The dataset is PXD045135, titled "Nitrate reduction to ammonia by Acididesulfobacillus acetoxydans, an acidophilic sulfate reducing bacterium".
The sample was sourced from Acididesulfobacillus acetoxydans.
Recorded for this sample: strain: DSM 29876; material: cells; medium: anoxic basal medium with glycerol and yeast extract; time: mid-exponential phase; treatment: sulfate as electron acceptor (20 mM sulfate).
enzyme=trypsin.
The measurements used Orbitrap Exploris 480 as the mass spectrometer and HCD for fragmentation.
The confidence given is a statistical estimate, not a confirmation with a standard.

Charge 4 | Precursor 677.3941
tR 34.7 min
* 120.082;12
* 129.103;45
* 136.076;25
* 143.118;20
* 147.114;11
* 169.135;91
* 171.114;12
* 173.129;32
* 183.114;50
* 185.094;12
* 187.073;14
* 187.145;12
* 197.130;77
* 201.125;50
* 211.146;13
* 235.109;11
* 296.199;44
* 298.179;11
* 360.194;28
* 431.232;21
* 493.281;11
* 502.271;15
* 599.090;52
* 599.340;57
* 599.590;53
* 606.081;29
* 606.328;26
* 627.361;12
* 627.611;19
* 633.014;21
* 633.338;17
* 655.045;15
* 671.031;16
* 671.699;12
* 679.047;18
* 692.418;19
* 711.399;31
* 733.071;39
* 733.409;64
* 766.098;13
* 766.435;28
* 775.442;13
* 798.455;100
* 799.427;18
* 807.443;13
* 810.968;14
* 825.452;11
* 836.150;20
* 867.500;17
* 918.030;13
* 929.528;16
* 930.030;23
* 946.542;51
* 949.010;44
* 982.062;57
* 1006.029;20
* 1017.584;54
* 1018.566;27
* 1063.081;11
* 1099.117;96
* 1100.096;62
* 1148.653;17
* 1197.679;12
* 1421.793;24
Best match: VTLPVYAAGTLAKPFKELDAKFQAK
How sure: very high
Mods: none
Formula: C128H204N30O34
Theoretical neutral mass: 2705.5156 Da
Intensity explained: 76%
Bonds covered: 16 of 24
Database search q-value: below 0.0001
Protein: Molybdate/tungstate-binding protein WtpA (DEACI_1418, A0A8S0X4U6)
Residues: 60-84
Neutral mass: 2705.547 Da
Peak annotations:
m/z 120.08: imm(F)
m/z 129.10: y1-H2O
m/z 136.08: imm(Y)
m/z 147.11: y1
m/z 169.14: internal-PV-CO
m/z 173.13: a2
m/z 183.11: b2-H2O
m/z 187.07: internal-DA
m/z 197.13: internal-PV
m/z 201.13: b2
m/z 211.15: internal-LP
m/z 235.11: internal-YA
m/z 296.20: b3-H2O
m/z 360.19: internal-PVY
m/z 431.23: internal-PVYA
m/z 493.28: y4
m/z 502.27: internal-PFKE
m/z 599.09: y22 4+
m/z 599.34: y22 4+ isotope
m/z 599.59: y22 4+ 2nd isotope
m/z 627.36: y23 4+
m/z 627.61: y23 4+ isotope
m/z 655.05: y18 3+
m/z 692.42: y6
m/z 711.40: y12 2+
m/z 733.07: y20 3+
m/z 733.41: y20 3+ isotope
m/z 766.10: y21 3+
m/z 766.44: y13-H2O 2+
m/z 775.44: y13 2+
m/z 798.46: y22 3+
m/z 807.44: y7
m/z 810.97: y14 2+
m/z 836.15: y23 3+
m/z 867.50: y15 2+
m/z 918.03: y16 2+
m/z 946.54: y17 2+
m/z 982.06: y18 2+
m/z 1017.58: y19 2+
m/z 1099.12: y20 2+
m/z 1148.65: y21 2+
m/z 1421.79: y12